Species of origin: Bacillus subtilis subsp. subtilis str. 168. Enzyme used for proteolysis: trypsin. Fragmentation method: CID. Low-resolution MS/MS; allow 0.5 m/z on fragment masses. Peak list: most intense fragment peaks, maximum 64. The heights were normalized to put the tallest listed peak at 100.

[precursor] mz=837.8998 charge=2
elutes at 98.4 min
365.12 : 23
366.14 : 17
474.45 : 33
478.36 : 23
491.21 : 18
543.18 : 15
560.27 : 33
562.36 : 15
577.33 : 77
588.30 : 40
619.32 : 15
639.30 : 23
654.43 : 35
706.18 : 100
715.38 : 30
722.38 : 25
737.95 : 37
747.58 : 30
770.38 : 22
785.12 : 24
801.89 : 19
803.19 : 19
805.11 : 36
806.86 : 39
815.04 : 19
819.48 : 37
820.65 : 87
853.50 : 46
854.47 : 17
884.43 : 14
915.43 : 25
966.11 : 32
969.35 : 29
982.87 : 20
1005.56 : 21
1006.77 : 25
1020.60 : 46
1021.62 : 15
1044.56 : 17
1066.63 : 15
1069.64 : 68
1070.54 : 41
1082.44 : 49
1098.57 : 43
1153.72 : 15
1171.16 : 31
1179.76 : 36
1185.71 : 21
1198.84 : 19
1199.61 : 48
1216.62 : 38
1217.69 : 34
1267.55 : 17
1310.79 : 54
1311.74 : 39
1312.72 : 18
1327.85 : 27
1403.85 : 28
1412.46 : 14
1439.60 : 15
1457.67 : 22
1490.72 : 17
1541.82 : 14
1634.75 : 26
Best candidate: LDTEFSEFEVLM[Oxidation]AK
Probability: 99%
Chemical formula: C75H115N15O26S; Theoretical neutral mass: 1673.7858 Da; Precursor error: -0.5 ppm; Backbone bonds with an ion: 8 of 13; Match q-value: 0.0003; Taxon: Bacillus subtilis
Assigned peaks: 365.12 (y3+), 478.36 (y4+), 577.33 (y5+), 588.30 (b5-H2O+), 706.18 (y6+), 853.50 (y7+), 854.47 (y7+ isotope), 969.35 (b8+), 1069.64 (y9+), 1070.54 (y9+ isotope), 1098.57 (b9+), 1216.62 (y10+), 1217.69 (y10+ isotope), 1310.79 (b11+), 1311.74 (b11+ isotope), 1439.60 (b12-H2O+), 1457.67 (b12+)